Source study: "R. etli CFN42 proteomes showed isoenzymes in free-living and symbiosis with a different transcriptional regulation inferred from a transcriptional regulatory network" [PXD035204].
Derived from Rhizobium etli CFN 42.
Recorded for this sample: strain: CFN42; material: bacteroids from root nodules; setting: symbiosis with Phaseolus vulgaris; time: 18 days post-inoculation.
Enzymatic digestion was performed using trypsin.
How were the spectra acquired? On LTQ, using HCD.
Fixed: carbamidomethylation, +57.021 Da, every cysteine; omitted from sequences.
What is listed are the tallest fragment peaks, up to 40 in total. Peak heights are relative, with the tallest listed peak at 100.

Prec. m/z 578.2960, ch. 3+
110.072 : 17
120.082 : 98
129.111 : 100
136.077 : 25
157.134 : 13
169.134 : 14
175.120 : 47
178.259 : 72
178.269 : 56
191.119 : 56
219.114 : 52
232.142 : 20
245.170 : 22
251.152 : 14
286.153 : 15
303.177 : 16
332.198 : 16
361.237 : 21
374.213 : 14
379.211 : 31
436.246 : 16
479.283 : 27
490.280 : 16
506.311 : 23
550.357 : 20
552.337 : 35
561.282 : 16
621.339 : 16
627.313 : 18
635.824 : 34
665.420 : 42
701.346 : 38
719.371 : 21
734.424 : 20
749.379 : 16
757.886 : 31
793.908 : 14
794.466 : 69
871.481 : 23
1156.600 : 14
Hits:
  FALMNGPMHLDFAIR	99%
Calculated mass: 1731.8589 Da | Precursor mass error: +4.2 ppm | Backbone bonds with an ion: 9 of 14 | Residues the ladder does not order: F1-A2, G6-M8, F12-I14
Assignments:
110.072 : 17 [immonium H]
120.082 : 98 [immonium F]
129.111 : 100 [?]
136.077 : 25 [?]
157.134 : 13 [?]
169.134 : 14 [?]
175.120 : 47 [y1]
178.259 : 72 [?]
178.269 : 56 [?]
191.119 : 56 [a2]
219.114 : 52 [b2]
232.142 : 20 [?]
245.170 : 22 [?]
251.152 : 14 [internal HL]
286.153 : 15 [?]
303.177 : 16 [?]
332.198 : 16 [b3]
361.237 : 21 [?]
374.213 : 14 [?]
379.211 : 31 [?]
436.246 : 16 [y7++]
479.283 : 27 [?]
490.280 : 16 [?]
506.311 : 23 [y4]
550.357 : 20 [?]
552.337 : 35 [?]
561.282 : 16 [?]
621.339 : 16 [y5]
627.313 : 18 [y11-NH3++]
635.824 : 34 [y11++]
665.420 : 42 [?]
701.346 : 38 [y12++]
719.371 : 21 [?]
734.424 : 20 [y6]
749.379 : 16 [y13-NH3++]
757.886 : 31 [y13++]
793.908 : 14 [?]
794.466 : 69 [?]
871.481 : 23 [y7]
1156.600 : 14 [y10]